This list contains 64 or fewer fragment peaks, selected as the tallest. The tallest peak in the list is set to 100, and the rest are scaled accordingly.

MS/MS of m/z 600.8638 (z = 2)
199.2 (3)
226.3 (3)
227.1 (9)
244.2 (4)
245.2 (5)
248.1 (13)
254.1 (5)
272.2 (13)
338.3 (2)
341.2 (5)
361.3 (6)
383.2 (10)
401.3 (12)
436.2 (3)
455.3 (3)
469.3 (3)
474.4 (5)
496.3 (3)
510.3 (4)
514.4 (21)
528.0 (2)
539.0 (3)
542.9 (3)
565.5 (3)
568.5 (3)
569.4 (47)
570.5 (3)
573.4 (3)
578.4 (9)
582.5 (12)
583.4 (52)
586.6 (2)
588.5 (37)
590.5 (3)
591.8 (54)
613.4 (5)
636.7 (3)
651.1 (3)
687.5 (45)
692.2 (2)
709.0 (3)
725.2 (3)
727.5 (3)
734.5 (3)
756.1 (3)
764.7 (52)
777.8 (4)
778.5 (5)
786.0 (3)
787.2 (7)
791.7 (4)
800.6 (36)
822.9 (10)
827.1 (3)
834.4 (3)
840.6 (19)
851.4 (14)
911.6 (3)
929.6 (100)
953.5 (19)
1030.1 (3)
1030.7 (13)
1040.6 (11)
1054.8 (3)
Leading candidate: (cam)-LTELVNILTK, 0.75
Labelled peaks:
- 929.6: y8
- 591.8: p-H2O^2+
- 687.5: y6
- 588.5: y5
- 800.6: y7
- 514.4: b4
- 953.5: b8
- 840.6: b7
- 272.2: b2
- 1030.7: y9
- 248.1: y2
- 401.3: b3
- 383.2: b3-H2O
- 361.3: y3
- 613.4: b5
- 474.4: y4
- 244.2: a2
- 727.5: b6
- 911.6: y8-H2O
- 1054.8: b9
- 496.3: b4-H2O

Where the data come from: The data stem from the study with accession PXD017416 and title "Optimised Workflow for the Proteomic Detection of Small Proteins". The sample was taken from Bacillus subtilis subsp. subtilis str. 168. Conditions of this sample: strain: 168 trp+; material: cells; extract: trypsin digest; method: LTQ Orbitrap Elite, CID. Enzyme: trypsin. Spectra were acquired by CID fragmentation. The fragment scans are low resolution (about ±0.5 m/z).